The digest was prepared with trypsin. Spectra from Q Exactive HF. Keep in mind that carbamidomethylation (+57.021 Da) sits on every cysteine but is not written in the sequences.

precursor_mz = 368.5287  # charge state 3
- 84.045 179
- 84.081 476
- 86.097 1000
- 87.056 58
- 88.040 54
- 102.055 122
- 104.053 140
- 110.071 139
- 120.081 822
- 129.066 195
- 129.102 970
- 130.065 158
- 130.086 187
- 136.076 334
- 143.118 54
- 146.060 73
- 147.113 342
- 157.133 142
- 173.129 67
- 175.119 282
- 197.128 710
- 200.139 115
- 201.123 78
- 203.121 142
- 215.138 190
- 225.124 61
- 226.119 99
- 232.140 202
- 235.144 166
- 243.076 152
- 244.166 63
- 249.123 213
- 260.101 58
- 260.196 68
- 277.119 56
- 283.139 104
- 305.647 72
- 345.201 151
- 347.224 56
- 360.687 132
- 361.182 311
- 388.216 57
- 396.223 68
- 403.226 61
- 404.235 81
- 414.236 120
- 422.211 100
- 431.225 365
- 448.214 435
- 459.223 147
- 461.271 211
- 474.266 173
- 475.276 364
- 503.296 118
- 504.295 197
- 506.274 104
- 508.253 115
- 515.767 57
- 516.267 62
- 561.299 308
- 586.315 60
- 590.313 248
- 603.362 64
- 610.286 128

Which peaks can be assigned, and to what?
86.097 L/I immonium, 84.081 K-NH3 immonium, 448.214 y4, 431.225 y8 2+, 361.182 y3, 561.299 y5, 175.119 y1, 232.140 y2, 215.138 a2, 84.045 E-H2O immonium, 345.201 y6 2+, 102.055 a1, 414.236 IGDK internal, 225.124 b2-H2O, 88.040 D immonium

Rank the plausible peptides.
- EIGDKLSEGR (near certain, 99%)

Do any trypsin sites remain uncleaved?
1, after K5.

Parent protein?
G-protein-signaling modulator 2 (100122113, A0A7M7QF42), residues 134 to 143.

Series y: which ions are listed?
y1, y2, y3, y4, y5, y6 and y8.